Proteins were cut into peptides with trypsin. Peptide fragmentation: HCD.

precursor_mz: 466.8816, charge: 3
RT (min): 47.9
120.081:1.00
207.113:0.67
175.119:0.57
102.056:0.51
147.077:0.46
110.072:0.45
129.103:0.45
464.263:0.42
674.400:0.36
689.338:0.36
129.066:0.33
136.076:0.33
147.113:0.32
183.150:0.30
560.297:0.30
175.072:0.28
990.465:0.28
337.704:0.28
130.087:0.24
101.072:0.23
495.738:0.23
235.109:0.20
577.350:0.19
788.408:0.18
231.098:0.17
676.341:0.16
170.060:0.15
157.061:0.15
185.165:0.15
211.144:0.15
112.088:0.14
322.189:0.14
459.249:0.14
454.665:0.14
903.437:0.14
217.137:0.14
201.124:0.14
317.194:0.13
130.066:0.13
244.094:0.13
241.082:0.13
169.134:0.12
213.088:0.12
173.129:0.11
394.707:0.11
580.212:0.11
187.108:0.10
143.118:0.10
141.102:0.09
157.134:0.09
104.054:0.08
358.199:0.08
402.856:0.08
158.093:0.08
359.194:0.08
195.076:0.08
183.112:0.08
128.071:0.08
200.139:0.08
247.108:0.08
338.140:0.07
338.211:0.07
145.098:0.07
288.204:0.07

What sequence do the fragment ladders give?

At charge 3+, a precursor m/z of 466.8816 gives a neutral mass of 1397.623 Da.

y ladder, read from the C-terminal end, beginning with water plus a proton (19.018):
y1 175.119: +156.101 = R
y2 322.189: +147.070 = F
y3 459.249: +137.060 = H
y4 560.297: +101.048 = T
y5 689.338: +129.041 = E
y6 788.408: +99.070 = V
y7 903.437: +115.029 = D
y8 990.465: +87.028 = S
Last y -> MH+ (whole peptide): 408.17 = a gap that this step does not resolve

From these steps alone: (408.17 Da)SDVETHFR.

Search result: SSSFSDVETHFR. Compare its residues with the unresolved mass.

SSSF weighs 408.164, for the gap of 408.17.
Total: 1397.621 Da calculated, 1397.623 Da from the precursor.

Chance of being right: 99%
Explained peaks:
120.08,Imm-F
175.12,y1
102.06,Imm-E
147.08,a2
110.07,Imm-H
689.34,y5
560.30,y4
175.07,b2
990.47,y8
495.74,y8++
788.41,y6
157.06,b2-H2O
112.09,Imm-R-NH3
322.19,y2
459.25,y3
903.44,y7
244.09,b3-H2O
394.71,y6++
158.09,y1-NH3